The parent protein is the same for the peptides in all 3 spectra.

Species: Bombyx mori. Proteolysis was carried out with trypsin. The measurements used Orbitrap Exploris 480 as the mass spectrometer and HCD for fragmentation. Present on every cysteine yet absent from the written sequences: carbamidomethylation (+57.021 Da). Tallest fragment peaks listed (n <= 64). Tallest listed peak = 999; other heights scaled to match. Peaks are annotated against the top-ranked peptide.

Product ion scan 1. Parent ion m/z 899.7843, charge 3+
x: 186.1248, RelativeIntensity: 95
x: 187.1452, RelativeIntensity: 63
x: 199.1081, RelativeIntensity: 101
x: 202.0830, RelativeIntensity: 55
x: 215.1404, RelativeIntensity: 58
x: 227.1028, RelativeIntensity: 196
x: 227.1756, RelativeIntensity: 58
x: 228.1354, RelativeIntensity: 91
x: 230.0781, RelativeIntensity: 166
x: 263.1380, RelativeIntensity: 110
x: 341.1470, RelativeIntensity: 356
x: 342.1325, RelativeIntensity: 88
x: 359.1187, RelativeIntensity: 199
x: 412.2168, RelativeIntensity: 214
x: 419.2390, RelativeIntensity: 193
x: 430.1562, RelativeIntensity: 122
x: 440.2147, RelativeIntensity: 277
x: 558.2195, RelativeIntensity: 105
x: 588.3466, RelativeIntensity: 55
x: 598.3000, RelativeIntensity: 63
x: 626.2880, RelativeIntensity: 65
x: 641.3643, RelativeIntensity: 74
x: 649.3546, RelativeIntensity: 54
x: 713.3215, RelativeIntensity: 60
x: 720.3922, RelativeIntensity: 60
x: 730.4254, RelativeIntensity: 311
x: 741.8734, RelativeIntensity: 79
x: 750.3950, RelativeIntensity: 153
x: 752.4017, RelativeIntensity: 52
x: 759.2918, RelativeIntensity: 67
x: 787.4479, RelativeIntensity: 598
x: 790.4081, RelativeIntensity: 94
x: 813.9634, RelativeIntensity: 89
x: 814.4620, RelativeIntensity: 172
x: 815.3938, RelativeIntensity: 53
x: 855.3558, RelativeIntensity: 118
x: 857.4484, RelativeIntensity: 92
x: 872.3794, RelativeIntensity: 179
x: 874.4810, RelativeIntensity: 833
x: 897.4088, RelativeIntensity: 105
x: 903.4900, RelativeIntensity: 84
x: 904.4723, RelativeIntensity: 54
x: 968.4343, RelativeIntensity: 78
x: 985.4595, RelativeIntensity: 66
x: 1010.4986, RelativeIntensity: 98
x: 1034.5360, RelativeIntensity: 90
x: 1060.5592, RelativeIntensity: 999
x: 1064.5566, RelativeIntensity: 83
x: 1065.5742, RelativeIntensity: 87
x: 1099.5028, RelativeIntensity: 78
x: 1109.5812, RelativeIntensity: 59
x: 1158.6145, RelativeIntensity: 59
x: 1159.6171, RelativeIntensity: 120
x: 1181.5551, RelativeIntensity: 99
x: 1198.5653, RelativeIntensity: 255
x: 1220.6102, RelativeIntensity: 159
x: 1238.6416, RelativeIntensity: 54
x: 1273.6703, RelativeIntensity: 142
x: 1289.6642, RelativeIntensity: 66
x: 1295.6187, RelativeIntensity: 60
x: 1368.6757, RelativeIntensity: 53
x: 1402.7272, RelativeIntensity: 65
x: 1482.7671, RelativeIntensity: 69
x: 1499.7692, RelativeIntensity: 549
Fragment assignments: 263.1380 y2 +PF, 419.2390 y3 +R, 730.4254 y6 +PTI, 787.4479 y7 +G, 874.4810 y8 +S, 1060.5592 y9 +W, 1159.6171 y10 +V, 1273.6703 y11 +N, 1402.7272 y12 +E, 1499.7692 y13 +P, 750.3950 y13++, 230.0781 b2 +ND, 359.1187 b3 +E, 430.1562 b4 +A, 558.2195 b5 +Q, 759.2918 b7 +SN, 872.3794 b8 +L, 985.4595 b9 +L, 1099.5028 b10 +N, 1198.5653 b11 +V, 1295.6187 b12 +P, 857.4484 y8-NH3, 741.8734 y13-NH3++, 904.4723 y16-H2O++, 855.3558 b8-NH3, 968.4343 b9-NH3, 1181.5551 b11-NH3, 202.0830 a2, 187.1452 TI-CO internal, 199.1081 PT internal, 215.1404 TI internal, 227.1028 PE internal, 227.1756 LL internal, 228.1354 NL internal, 341.1470 PEN internal, 440.2147 NVPE internal, 713.3215 PENVWS internal
Match: NDEAQSNLLNVPENVWSGPTIRPF (almost certain, 99%)

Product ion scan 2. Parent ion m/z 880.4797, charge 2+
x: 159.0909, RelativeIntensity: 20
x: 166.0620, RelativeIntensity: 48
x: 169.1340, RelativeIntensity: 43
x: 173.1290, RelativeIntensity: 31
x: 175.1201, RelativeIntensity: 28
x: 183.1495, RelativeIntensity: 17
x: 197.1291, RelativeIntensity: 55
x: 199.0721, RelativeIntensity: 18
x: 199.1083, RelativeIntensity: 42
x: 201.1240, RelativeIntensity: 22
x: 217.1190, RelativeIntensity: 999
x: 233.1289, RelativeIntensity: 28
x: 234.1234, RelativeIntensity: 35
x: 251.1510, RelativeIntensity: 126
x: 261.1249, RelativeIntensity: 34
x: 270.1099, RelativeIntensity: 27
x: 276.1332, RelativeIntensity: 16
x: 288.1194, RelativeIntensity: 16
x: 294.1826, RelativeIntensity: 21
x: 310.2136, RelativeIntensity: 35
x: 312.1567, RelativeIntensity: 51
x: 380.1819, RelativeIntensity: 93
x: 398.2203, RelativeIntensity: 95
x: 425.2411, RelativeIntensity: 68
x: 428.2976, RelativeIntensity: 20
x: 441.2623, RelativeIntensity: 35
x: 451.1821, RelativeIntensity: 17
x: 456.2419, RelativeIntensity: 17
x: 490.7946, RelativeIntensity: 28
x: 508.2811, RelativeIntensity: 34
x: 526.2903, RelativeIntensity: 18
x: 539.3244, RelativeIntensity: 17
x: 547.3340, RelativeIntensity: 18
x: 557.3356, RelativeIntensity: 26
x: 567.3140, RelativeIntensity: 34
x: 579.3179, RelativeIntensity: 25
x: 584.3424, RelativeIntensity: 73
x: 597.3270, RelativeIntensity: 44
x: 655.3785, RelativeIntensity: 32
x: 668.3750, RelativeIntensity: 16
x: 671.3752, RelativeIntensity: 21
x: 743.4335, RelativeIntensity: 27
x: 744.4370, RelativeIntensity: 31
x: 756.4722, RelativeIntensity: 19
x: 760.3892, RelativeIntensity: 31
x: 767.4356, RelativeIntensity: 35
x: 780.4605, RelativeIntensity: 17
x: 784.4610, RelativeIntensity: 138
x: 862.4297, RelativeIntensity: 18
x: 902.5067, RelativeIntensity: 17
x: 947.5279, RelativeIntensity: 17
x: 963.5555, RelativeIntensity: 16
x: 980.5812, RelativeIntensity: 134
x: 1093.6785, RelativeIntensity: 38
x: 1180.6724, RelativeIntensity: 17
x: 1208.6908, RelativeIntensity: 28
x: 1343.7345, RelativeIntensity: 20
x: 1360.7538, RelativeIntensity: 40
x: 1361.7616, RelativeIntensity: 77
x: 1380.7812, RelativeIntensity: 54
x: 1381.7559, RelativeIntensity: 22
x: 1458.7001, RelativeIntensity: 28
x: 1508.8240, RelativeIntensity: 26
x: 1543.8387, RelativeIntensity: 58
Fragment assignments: 217.1190 y2 +PT, 380.1819 y3 +Y, 201.1240 b2 +SI, 557.3356 b5 +KVE, 671.3752 b6 +N, 784.4610 b7 +L, 441.2623 b8++ +P, 980.5812 b9 +V, 490.7946 b9++, 1093.6785 b10 +I, 547.3340 b10++, 1208.6908 b11 +D, 655.3785 b12++ +T, 1380.7812 b13 +A, 1543.8387 b14 +Y, 199.1083 y2-H2O, 539.3244 b5-H2O, 767.4356 b7-NH3, 963.5555 b9-NH3, 173.1290 a2, 169.1340 PV-CO internal, 197.1291 PV internal, 233.1289 YP-CO internal, 261.1249 YP internal, 270.1099 DTA-H2O internal, 288.1194 DTA internal, 310.2136 LPV internal, 425.2411 PVID internal, 451.1821 DTAY internal, 526.2903 PVIDT internal, 597.3270 PVIDTA internal
Match: SIKVENLPVIDTAYPT (almost certain, 99%)

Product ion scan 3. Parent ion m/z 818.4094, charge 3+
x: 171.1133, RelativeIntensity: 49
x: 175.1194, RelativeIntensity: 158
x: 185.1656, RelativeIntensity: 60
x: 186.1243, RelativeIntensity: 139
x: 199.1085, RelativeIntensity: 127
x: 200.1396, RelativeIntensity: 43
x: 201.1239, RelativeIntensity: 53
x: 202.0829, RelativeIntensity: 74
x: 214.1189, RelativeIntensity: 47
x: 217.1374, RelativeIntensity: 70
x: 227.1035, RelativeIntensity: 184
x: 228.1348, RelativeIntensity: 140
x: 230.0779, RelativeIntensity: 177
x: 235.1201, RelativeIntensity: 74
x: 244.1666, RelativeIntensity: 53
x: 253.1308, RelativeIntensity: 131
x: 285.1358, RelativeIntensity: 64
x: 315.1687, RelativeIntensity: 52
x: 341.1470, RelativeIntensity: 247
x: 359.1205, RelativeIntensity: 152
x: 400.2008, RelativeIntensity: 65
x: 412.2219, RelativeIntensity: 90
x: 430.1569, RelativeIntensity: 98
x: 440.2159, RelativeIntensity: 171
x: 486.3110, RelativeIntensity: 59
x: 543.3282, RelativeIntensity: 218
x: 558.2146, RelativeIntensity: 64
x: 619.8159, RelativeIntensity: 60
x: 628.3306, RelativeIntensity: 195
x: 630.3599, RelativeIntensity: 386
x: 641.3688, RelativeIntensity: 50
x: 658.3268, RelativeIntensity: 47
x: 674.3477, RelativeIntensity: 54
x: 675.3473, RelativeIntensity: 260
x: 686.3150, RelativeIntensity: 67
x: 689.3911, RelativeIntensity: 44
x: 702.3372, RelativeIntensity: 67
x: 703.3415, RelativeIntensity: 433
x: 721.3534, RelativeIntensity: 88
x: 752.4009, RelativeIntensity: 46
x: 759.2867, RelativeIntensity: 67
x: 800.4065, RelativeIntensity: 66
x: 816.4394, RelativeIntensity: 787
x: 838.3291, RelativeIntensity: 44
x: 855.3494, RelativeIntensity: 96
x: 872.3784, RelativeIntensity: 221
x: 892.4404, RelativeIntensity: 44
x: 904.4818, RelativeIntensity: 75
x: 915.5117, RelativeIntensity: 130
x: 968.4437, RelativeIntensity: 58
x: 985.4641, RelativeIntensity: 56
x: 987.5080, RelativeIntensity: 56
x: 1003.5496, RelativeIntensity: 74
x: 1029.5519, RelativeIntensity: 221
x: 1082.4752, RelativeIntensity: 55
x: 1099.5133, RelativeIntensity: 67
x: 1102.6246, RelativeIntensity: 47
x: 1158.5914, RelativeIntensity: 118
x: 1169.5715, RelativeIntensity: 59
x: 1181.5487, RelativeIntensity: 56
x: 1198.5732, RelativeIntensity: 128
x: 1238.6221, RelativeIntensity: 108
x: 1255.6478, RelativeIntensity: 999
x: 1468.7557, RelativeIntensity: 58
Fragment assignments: 175.1194 y1 +R, 486.3110 y4 +PTI, 543.3282 y5 +G, 630.3599 y6 +S, 816.4394 y7 +W, 915.5117 y8 +V, 1029.5519 y9 +N, 1158.5914 y10 +E, 1255.6478 y11 +P, 628.3306 y11++, 1468.7557 y13 +NV, 230.0779 b2 +ND, 359.1205 b3 +E, 430.1569 b4 +A, 558.2146 b5 +Q, 759.2867 b7 +SN, 872.3784 b8 +L, 985.4641 b9 +L, 1099.5133 b10 +N, 1198.5732 b11 +V, 186.1243 y3-H2O++, 1238.6221 y11-NH3, 619.8159 y11-NH3++, 855.3494 b8-NH3, 968.4437 b9-NH3, 1082.4752 b10-NH3, 1181.5487 b11-NH3, 202.0829 a2, 171.1133 PT-CO internal, 199.1085 PT internal, 200.1396 NL-CO internal, 214.1189 NV internal, 227.1035 PE internal, 228.1348 NL internal, 315.1687 SNL internal, 341.1470 PEN internal, 400.2008 NVW internal, 440.2159 NVPE internal
Match: NDEAQSNLLNVPENVWSGPTIR (almost certain, 99%)

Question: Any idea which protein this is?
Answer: EndoU domain-containing protein (101740108, A0A8R2APU2).

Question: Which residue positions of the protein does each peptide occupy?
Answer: NDEAQSNLLNVPENVWSGPTIR (119-140), NDEAQSNLLNVPENVWSGPTIRPF (119-142), SIKVENLPVIDTAYPT (333-348).

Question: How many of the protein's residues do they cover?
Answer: covered=40; length=349 residues; coverage=11%